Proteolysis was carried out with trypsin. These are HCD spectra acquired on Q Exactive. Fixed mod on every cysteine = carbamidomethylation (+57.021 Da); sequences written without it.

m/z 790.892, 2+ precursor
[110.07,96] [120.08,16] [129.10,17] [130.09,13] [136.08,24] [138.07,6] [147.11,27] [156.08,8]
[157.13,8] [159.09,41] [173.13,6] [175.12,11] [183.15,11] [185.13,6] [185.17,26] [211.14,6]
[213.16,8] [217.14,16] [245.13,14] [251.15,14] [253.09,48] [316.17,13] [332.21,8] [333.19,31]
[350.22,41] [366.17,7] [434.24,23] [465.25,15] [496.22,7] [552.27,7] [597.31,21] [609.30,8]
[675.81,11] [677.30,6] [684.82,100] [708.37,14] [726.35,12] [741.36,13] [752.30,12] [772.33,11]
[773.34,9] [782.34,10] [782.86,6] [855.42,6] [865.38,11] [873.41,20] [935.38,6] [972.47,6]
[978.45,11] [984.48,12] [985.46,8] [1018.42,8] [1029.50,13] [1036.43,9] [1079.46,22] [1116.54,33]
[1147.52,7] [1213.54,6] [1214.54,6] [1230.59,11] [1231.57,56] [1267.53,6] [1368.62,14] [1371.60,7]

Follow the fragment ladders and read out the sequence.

The precursor is at m/z 790.892, its charge is 2+, and its neutral mass is 1579.769 Da.

The y ladder begins at 19.018 (water plus a proton) and is read from the C-terminus:
y1 147.11: +128.09 = K
y2 333.19: +186.08 = W
y3 434.24: +101.05 = T
y4 597.31: +163.07 = Y
y5 726.35: +129.04 = E
y6 873.41: +147.06 = F
y 1029.50: +156.09 = a gap that could be R, or G + V
y 1116.54: +87.04 = S
y 1231.57: +115.03 = D
y 1368.62: +137.05 = H
From the end of the y ladder to the whole peptide (MH+): 212.16 = a gap that could be L/I + V

Reading from the N-terminal end, the b series starts at a proton (1.007):
b2 213.16: +212.15 = a gap that could be L/I + V
b3 350.22: +137.06 = H
b4 465.25: +115.03 = D
b5 552.27: +87.02 = S
b6 609.30: +57.03 = G
b7 708.37: +99.07 = V
b9 984.48: +276.11 = a gap that could be E + F

Together the steps give <212.15>HDSGVFEYTWK, with each open stretch written as its mass.

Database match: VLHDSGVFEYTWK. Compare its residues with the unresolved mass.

The gap of 212.15 is VL, calculated 212.152.
The whole peptide comes to 1579.767 Da, against 1579.769 measured.

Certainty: 99%
Matched peaks:
110.07	imm(H)
120.08	imm(F)
129.10	y1-H2O
130.09	y1-NH3
136.08	imm(Y)
147.11	y1
159.09	imm(W)
185.17	a2
213.16	b2
251.15	int(LH)
253.09	int(HD)
316.17	y2-NH3
332.21	b3-H2O
333.19	y2
350.22	b3
366.17	int(LHD)
434.24	y3
465.25	b4
552.27	b5
597.31	y4
609.30	b6
675.81	y11-H2O++
684.82	y11++
708.37	b7
726.35	y5
741.36	y12++
873.41	y6
984.48	b9
1029.50	y8
1116.54	y9
1214.54	y10-NH3
1230.59	b11-H2O
1231.57	y10
1368.62	y11